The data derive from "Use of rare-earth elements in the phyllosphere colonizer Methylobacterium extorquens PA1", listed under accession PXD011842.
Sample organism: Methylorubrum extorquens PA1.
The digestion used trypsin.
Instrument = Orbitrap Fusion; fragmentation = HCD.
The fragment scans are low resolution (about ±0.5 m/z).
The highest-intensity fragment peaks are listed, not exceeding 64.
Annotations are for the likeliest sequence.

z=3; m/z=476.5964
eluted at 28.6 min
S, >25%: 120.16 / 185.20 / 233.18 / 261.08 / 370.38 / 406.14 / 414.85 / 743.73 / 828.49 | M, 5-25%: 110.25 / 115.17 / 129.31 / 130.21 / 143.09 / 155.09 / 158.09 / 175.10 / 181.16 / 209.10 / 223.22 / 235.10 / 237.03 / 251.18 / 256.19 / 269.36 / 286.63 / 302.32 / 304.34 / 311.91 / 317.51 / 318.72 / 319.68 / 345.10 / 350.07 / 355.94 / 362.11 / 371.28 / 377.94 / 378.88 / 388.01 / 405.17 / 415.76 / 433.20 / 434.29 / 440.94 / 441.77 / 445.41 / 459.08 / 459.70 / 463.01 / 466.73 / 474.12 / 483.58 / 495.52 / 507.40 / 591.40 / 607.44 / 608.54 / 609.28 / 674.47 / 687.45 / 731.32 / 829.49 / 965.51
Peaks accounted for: 175.10 [y1], 345.10 [y3], 474.12 [y4], 302.32 [y5^2], 731.32 [y7], 828.49 [y8], 414.85 [y8^2], 965.51 [y9], 608.54 [y11^2], 350.07 [b3], 233.18 [b6^3], 377.94 [b7^2], 829.49 [y8 M+1]
Call: LVHIHPGAEELGR (confident)
Modifications: none
Elemental formula: C63H102N20O18
Monoisotopic mass: 1426.7681 Da
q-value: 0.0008
Precursor neutral mass: 1426.767 Da